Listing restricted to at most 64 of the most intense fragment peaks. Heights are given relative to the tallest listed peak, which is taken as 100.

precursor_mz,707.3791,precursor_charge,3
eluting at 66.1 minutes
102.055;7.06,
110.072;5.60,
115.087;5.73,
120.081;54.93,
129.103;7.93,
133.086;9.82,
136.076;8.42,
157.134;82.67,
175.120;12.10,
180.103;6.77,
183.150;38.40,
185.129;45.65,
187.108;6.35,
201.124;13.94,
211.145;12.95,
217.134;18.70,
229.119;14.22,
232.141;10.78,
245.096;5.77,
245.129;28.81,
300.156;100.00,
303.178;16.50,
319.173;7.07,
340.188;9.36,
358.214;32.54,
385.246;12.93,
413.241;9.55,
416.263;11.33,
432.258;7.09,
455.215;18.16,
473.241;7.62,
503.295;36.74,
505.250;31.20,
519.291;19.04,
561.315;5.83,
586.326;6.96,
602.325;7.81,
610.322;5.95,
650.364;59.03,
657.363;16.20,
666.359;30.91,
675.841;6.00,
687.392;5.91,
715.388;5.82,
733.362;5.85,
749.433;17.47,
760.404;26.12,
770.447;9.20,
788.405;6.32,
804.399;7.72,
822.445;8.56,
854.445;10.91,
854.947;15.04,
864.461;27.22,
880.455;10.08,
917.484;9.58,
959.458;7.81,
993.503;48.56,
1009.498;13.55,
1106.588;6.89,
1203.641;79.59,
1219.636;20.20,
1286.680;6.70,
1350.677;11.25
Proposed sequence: AIDLPFLM(+15.99)PIEDVFSIAGR
Certainty: 99%
PTMs: oxidation on M8
Elemental formula: C98H154N22O28S
Explained intensity: 80%
Backbone bonds with an ion: 16 of 18
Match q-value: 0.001
Measured neutral mass: 2119.115 Da
Residues whose order the peaks leave open: A1-I2, P5-F6
Annotation: y(1) (175.12); y(2) (232.14); y(3) (303.18); y(4) (416.26); y(5) (503.30); y(6) (650.36); y(7) (749.43); y(8) (864.46); y(9) (993.50); y(10) (1106.59); y(11) (1203.64); y(11)^2 (602.33); y(12) (1350.68); y(12)^2 (675.84); y(15)^2 (854.45); b(2) (185.13); b(3) (300.16); b(4) (413.24); b(6) (657.36); b(7) (770.45); b(8) (917.48); y(12)-CH4SO (1286.68); y(15)-CH4SO^2 (822.45); a(2) (157.13); a(4) (385.25); int LP-CO (183.15); int SI (201.12); int LP (211.15); int PF-CO (217.13); int ID (229.12); int M(+15.99)P (245.10); int PF (245.13); int PIE (340.19); int LPF (358.21); int PIED (455.22); int DLPF (473.24); int PFLM(+15.99) (505.25); int PFLM(+15.99)PI (715.39); immonium E (102.06); immonium F (120.08); y(15)^2+i (854.95)

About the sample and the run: Digestion of the proteins employed trypsin. Instrument and fragmentation method: Orbitrap Exploris 480, HCD.